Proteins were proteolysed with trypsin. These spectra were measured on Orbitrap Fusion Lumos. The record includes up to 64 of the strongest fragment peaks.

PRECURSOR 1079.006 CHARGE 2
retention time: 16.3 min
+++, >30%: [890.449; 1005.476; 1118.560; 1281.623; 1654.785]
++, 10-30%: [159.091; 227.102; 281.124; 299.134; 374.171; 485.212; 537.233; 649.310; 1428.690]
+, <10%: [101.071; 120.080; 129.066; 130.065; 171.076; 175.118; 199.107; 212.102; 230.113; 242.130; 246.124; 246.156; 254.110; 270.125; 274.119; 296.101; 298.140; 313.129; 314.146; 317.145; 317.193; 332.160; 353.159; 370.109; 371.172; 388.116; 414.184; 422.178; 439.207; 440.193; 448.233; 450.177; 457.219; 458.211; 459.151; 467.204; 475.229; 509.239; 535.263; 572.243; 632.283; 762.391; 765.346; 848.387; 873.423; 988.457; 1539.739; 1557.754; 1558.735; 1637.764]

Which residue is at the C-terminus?
The residue is arginine (R).

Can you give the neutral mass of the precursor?
2155.997 Da, obtained as 2 × (m/z − 1.00728).

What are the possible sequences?
GATSWPEFYIDQLNSMAAR
Confidence: 0.99

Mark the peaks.
a2	101.071
imm. F	120.080
b2	129.066
imm. W	159.091
y1	175.118
PE-CO internal	199.107
b3-H2O	212.102
PE internal	227.102
b3	230.113
SW-CO internal	246.124
y2	246.156
SW internal	274.119
b4-H2O	299.134
b4	317.145
y3	317.193
SWP-H2O internal	353.159
SWP internal	371.172
PEF internal	374.171
y4	448.233
b5-H2O	485.212
y5	535.263
PEFY internal	537.233
y6-NH3	632.283
y6	649.310
y7	762.391
PEFYID internal	765.346
y8-NH3	873.423
y8	890.449
y9-NH3	988.457
y9	1005.476
y10	1118.560
y11	1281.623
y12	1428.690
y14-NH3	1637.764
y14	1654.785

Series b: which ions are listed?
b2, b3 and b4.

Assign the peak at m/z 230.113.
m/z 230.113 corresponds to b3, i.e. the first 3 residues (GAT), charge 1+.

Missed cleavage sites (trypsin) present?
The peptide contains none.

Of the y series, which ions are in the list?
y1, y2, y3, y4, y5, y6, y7, y8, y9, y10, y11, y12 and y14.